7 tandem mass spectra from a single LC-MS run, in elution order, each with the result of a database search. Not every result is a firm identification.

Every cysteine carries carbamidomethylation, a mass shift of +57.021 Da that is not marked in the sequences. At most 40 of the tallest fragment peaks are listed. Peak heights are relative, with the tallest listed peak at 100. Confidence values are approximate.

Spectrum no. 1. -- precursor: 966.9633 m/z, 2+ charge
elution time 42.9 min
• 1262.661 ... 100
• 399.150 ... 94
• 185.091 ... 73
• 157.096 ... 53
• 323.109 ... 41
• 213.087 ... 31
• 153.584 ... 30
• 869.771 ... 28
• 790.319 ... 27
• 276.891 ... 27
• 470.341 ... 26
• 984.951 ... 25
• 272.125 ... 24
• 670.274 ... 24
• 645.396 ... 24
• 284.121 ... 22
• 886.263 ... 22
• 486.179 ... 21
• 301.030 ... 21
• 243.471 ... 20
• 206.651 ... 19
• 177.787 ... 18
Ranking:
* SPSPDADPYVEEGDVVKK via the M+1 peak	60%
Peak identities:
y11	1262.661
internal-PDAD	399.150
b2	185.091
a2	157.096
b3	272.125
b7	670.274
y6	645.396

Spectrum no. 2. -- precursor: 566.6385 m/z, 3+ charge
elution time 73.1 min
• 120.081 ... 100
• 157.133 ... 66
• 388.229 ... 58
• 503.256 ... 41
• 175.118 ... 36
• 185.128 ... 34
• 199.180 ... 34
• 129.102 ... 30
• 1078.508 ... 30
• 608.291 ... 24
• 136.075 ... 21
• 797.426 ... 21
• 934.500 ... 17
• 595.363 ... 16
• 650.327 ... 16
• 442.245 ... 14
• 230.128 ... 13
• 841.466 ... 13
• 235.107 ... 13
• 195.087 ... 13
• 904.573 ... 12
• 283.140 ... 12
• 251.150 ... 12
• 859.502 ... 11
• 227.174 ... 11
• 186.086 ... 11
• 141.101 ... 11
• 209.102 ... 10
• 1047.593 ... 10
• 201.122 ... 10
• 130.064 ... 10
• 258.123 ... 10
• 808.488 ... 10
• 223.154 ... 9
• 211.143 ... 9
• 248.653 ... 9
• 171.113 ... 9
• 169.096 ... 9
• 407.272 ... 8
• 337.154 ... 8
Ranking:
* ALLALHGEELFDAAAR via the M+1 peak	99%
Peak identities:
Imm-F	120.081
a2	157.133
y4	388.229
y5	503.256
y1	175.118
b2	185.128
internal-LL-CO	199.180
y10	1078.508
y11(2+)	608.291
b9	934.500
y6	650.327
internal-HG	195.087
internal-LH	251.150
internal-LL	227.174
b10	1047.593
internal-LH-CO	223.154

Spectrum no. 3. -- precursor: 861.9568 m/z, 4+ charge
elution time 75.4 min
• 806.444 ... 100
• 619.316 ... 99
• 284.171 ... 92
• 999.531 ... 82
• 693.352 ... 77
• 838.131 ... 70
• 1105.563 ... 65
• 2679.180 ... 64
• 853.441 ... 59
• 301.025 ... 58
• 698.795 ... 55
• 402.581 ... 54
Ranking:
* AAGRPGHIFNLGHGILPSTPVDHVAATIEMVHK via the M+2 peak	60%
Peak identities:
b16(2+)	806.444
internal-PVDHVA	619.316
y2	284.171
y9	999.531
b14(2+)	693.352

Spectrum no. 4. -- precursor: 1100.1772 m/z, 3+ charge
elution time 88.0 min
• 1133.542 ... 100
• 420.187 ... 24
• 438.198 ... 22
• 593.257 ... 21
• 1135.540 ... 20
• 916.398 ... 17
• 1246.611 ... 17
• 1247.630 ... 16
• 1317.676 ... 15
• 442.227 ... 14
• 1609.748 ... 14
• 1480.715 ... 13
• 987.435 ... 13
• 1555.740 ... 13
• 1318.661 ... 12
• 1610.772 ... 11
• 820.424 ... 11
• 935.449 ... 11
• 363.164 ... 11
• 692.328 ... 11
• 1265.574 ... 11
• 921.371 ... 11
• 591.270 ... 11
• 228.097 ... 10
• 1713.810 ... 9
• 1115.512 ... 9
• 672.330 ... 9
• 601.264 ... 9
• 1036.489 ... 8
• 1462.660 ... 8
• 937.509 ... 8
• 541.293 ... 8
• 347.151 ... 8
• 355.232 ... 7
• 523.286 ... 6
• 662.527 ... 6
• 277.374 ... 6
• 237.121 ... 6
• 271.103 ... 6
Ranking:
* EVGSTYIQAYTSCNIEYAIPTDKVMEDAK via the M+2 peak	80%
* EVGSTYIQAYTSCN[+0.9840]IEYAIPTDKVMEDAK via the M+1 peak	5%
The 1 Da shift has two readings: isotope or deamidation.
Peak identities, taking the likeliest candidate:
y10	1133.542
y5	593.257
y11	1246.611
y12	1317.676
internal-PTDK	442.227
y14	1609.748
y13	1480.715
y7	820.424
y8	935.449
internal-QAY	363.164
y6	692.328
y22-NH3(2+)	1265.574
y10-H2O	1115.512
internal-PTDKVM	672.330
y9	1036.489
y25(2+)	1462.660
internal-PTDKV	541.293

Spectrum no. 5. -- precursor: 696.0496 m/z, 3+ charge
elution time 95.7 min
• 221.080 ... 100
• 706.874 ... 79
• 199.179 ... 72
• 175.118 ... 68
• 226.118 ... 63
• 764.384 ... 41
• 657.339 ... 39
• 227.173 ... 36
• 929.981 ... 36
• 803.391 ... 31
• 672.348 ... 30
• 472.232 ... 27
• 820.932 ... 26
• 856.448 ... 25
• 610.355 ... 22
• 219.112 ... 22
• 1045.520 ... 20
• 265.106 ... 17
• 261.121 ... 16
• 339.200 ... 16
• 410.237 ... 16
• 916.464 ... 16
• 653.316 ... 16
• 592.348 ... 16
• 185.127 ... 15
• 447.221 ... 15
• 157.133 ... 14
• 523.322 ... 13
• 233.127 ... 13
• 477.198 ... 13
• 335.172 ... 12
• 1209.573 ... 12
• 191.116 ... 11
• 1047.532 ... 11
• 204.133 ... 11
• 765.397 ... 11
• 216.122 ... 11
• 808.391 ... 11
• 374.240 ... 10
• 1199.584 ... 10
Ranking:
* LIFALDVPSAAEADRLLDR via the M+1 peak	90%
Peak identities:
y13(2+)	706.874
a2	199.179
y1	175.118
y14(2+)	764.384
y12(2+)	657.339
b2	227.173
y17(2+)	929.981
y15(2+)	820.932
y16(2+)	856.448
internal-FA	219.112
internal-AL	185.127
internal-FALD	447.221
internal-AL-CO	157.133
internal-FA-CO	191.116
b3	374.240
y11-NH3	1199.584

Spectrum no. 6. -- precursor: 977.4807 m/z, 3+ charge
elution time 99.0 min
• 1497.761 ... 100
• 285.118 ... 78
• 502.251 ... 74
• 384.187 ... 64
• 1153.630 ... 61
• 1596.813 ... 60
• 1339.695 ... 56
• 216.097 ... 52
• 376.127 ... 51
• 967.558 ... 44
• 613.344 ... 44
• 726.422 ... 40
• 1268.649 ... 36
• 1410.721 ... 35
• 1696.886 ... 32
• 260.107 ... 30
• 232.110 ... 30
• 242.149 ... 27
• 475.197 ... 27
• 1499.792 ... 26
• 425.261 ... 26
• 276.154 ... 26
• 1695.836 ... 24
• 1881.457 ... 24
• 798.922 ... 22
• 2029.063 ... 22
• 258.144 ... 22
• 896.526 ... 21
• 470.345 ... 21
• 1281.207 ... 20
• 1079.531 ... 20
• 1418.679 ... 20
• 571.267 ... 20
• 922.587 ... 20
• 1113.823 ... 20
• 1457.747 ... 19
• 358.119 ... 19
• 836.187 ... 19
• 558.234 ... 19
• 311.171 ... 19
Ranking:
* NTCVLFGDGAGAAVVSAADGEAGILSTHLR via the M+1 peak	90%
Peak identities:
y15	1497.761
y11	1153.630
y16	1596.813
y13	1339.695
b2	216.097
b3	376.127
y9	967.558
y5	613.344
y6	726.422
y12	1268.649
y14	1410.721
internal-CV	260.107
internal-CV-CO	232.110
internal-AAV	242.149
b4	475.197
y3	425.261
y16(2+)	798.922
internal-VSA	258.144
y8	896.526
b3-H2O	358.119

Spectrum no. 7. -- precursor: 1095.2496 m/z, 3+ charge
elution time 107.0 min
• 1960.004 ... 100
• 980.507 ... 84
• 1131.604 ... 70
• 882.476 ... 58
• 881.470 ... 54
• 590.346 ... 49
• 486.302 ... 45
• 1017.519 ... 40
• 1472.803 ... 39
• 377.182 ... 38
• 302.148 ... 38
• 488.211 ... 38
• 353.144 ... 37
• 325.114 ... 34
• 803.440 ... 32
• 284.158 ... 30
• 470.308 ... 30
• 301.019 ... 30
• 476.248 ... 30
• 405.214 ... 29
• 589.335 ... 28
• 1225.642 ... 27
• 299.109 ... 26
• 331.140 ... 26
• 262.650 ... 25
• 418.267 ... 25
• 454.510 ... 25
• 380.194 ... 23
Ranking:
* AASFVLLTSIFTAPGFADEVIHIYQATGLTK via the M+2 peak	90%
Peak identities:
y18	1960.004
y18(2+)	980.507
y10	1131.604
y8 M+1	882.476
y8	881.470
y6	590.346
y13	1472.803
b4	377.182
internal-PGF	302.148
internal-PGFAD	488.211
b5	476.248
internal-IYQ	405.214
b6	589.335
y4	418.267

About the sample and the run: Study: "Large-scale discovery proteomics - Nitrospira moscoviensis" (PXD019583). The sample analysed here came from Nitrospira moscoviensis. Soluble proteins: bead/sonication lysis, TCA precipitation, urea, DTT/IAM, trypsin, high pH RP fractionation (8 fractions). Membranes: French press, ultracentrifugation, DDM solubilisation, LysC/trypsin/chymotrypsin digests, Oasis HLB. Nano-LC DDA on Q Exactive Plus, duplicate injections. The sample: run type: fraction series; strain: M-1; genome: NZ_CP011801.1; material: cells; medium: NOB mineral salts medium with nitrite; setting: membrane bioreactor, steady state; extract: soluble protein fraction, high pH reversed-phase fractionated; fraction: high pH fraction 8. Enzyme used for proteolysis: trypsin.